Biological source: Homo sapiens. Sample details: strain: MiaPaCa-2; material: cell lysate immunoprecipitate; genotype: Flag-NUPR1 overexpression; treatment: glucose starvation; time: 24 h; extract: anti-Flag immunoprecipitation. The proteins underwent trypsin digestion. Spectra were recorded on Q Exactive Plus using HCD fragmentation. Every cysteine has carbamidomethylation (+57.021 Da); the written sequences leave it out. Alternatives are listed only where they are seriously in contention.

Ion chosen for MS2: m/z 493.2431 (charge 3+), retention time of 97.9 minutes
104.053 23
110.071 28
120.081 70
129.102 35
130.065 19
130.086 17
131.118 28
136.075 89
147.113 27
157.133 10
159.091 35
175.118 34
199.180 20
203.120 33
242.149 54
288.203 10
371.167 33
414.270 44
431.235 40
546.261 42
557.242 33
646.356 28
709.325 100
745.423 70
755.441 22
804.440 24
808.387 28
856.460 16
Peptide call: NQQWLVYDQQR
Probability correct: 0.99
PTMs: none; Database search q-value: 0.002; Taxon: Homo sapiens; Residues whose order the peaks leave open: N1-Q3
Marked peaks: Imm-Y (136.075), Imm-W (159.091), y1 (175.118), b3 (371.167), y3 (431.235), y4 (546.261), b4 (557.242), y5 (709.325), y6 (808.387)